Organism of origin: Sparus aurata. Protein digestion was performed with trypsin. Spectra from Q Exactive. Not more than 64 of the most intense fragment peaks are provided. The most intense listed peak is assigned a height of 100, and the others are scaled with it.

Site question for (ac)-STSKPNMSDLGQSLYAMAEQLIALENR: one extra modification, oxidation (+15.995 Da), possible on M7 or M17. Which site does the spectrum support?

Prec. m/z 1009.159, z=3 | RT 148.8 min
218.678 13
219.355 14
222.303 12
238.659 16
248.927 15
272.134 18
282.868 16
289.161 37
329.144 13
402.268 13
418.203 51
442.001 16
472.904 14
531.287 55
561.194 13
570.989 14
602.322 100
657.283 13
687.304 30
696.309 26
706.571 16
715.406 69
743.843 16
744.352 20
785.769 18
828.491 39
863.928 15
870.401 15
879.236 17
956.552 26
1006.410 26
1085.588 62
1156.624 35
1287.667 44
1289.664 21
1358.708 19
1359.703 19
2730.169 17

M7 is the site: (ac)-STSKPNM(ox)SDLGQSLYAMAEQLIALENR. b(13)²⁺ at 696.309, b(9) at 1006.410 and y(11) at 1287.667 can be explained by M7 but not by M17.

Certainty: firm, 98%
Explained peaks:
289.16 y(2)
418.20 y(3)
531.29 y(4)
602.32 y(5)
715.41 y(6)
828.49 y(7)
956.55 y(8)
1085.59 y(9)
1156.62 y(10)
1287.67 y(11)
1358.71 y(12)
1006.41 b(9)
696.31 b(13)²⁺
272.13 y(2)-NH3
687.30 b(13)-H2O²⁺
743.84 b(14)-H2O²⁺
329.14 AEQ internal
561.19 PNM(ox)SD internal
1359.70 y(12) 13C